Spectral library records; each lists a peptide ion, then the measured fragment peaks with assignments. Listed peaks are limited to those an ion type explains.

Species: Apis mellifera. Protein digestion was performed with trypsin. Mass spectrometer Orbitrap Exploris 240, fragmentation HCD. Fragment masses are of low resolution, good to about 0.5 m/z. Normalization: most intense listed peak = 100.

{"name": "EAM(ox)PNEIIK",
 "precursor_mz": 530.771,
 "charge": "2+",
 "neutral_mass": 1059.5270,
 "peaks": [[129.22, 54, "y1-H2O"], [147.23, 100, "y1"], [173.16, 55, "a2"], [183.18, 31, "b2-H2O"], [201.15, 39, "b2"], [260.20, 42, "y2"], [330.15, 71, "b3-H2O"], [348.17, 32, "b3"], [357.28, 16, "y6^2"], [373.34, 22, "y3"], [713.51, 74, "y6"]]}
Match confidence: confident

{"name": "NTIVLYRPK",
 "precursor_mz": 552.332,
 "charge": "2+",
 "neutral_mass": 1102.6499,
 "peaks": [[129.22, 48, "y1-H2O"], [136.20, 80, "immonium Y"], [147.20, 25, "y1"], [188.21, 76, "a2"], [198.14, 61, "b2-H2O"], [216.17, 100, "b2"], [226.19, 18, "y2-H2O"], [244.22, 33, "y2"], [311.23, 47, "b3-H2O"], [329.25, 30, "b3"], [400.34, 15, "y3"], [524.33, 20, "b5-NH3"], [563.41, 32, "y4"], [676.50, 53, "y5"], [687.43, 16, "b6-NH3"], [775.54, 63, "y6"]]}
Match confidence: confident

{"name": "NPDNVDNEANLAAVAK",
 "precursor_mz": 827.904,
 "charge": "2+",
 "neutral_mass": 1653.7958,
 "peaks": [[147.23, 62, "y1"], [195.18, 53, "b2-NH3"], [201.17, 25, "y2-NH3"], [212.21, 90, "b2"], [218.21, 100, "y2"], [299.26, 34, "a3 or y3-H2O"], [310.19, 71, "b3-NH3"], [317.29, 61, "y3"], [327.18, 80, "b3"], [388.29, 85, "y4"], [424.19, 69, "b4-NH3"], [425.18, 24, "b4-NH3 isotope"], [441.24, 78, "b4"], [459.34, 41, "y5"], [523.26, 31, "b5-NH3"], [540.27, 32, "b5"], [572.60, 26, "y6"], [686.48, 32, "y7"], [757.50, 44, "y8"], [1000.60, 23, "y10"], [1115.75, 62, "y11"], [1116.74, 24, "y11 isotope"], [1214.72, 23, "y12"]]}
Match confidence: confident